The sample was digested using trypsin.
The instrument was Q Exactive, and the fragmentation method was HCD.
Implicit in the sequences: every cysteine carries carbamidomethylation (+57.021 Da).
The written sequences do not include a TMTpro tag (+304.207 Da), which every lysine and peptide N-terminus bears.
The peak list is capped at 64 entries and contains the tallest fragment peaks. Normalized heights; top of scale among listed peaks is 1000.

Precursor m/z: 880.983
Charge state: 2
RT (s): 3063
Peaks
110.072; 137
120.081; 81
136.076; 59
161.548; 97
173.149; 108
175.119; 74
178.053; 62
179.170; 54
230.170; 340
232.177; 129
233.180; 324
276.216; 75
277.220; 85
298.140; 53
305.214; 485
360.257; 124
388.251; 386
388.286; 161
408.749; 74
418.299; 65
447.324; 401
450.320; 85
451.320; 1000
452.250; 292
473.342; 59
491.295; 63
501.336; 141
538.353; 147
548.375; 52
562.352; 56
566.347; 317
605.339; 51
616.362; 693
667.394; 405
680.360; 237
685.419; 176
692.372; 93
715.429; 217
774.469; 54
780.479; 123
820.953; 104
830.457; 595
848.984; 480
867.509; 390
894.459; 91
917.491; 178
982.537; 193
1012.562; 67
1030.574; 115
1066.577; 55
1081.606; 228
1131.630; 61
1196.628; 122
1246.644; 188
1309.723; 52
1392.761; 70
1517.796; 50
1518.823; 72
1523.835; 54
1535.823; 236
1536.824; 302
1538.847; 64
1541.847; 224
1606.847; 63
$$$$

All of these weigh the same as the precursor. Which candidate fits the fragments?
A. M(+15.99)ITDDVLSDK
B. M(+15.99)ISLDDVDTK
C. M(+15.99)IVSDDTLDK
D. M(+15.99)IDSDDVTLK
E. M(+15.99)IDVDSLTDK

M(+15.99)IDVDSLTDK, candidate E. b and y ions matched: 5 for A, 5 for B, 6 for C, 6 for D and 12 for E.

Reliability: 99%
Annotated peaks: y1 at 451.320; b3-CH4SO at 616.362; b5-CH4SO at 830.457; whole tag at 305.214; p-CH4SO²⁺ at 848.984; y3 at 667.394; y5 at 867.509; y2 at 566.347; b1 at 452.250; b3 at 680.360; y7 at 1081.606; b4-CH4SO at 715.429; y6 at 982.537; b9-CH4SO at 1246.644; b6-CH4SO at 917.491; b2-CH4SO at 501.336; y4 at 780.479; y8 at 1196.628; b7-CH4SO at 1030.574; b5 at 894.459; y9 at 1309.723